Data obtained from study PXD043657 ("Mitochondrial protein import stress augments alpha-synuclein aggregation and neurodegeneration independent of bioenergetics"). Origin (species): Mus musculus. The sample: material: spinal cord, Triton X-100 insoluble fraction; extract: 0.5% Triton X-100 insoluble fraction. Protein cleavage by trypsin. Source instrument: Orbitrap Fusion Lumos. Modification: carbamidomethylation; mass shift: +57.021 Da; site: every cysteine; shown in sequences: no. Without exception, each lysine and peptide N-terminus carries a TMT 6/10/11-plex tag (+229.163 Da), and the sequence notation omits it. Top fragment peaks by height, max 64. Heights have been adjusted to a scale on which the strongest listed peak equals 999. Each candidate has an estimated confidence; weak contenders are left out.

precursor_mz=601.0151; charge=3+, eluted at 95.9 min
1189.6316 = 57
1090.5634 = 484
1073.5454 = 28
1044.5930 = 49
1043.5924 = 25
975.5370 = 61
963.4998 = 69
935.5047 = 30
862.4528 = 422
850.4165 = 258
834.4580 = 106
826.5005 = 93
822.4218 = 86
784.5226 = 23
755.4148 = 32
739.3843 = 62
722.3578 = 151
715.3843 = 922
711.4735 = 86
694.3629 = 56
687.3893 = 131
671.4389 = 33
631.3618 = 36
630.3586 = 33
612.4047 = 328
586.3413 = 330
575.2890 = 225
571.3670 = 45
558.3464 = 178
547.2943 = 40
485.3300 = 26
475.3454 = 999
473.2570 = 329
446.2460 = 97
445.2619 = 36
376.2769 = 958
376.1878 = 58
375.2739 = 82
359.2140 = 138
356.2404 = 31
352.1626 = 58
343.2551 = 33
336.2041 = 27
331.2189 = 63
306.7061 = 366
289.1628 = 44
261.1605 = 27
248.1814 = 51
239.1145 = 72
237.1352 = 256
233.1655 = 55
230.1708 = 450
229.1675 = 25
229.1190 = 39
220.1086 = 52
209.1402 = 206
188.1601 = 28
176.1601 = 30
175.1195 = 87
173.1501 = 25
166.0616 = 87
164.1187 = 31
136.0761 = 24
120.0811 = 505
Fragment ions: y1 +K at 376.28; y2 +V at 475.35; y3 +H at 612.40; y3 2+ at 306.71; y4 +V at 711.47; y4 2+ at 356.24; y5 +D at 826.50; b1 +E at 359.21; b2 +N at 473.26; b3 +L at 586.34; b4 +E at 715.38; b5 +F at 862.45; b6 +I at 975.54; b7 +D at 1090.56; b8 +V at 1189.63; b7-NH3 at 1073.55; a1 at 331.22; a2 at 445.26; a3 at 558.35; a4 at 687.39; a5 at 834.46; int(VH-CO) at 209.14; int(ID) at 229.12; int(FI-CO) at 233.17; int(VH) at 237.14; int(FI) at 261.16; int(VHV) at 336.20; int(DVH) at 352.16; int(FID) at 376.19; Imm-F at 120.08; intact tag at 230.17
Leading candidate: ENLEFIDVHVK (99%)
Modified residues: only the fixed ones
Molecular formula: C77[13C]8H135N17[15N]2O23
Calculated mass: 1800.0187 Da
Error: +2.6 ppm
Explained intensity: 79%
Cleavages seen: 10 of 10
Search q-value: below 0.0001
Species: Mus musculus
Neutral mass: 1800.023 Da
Residues whose order the peaks leave open: none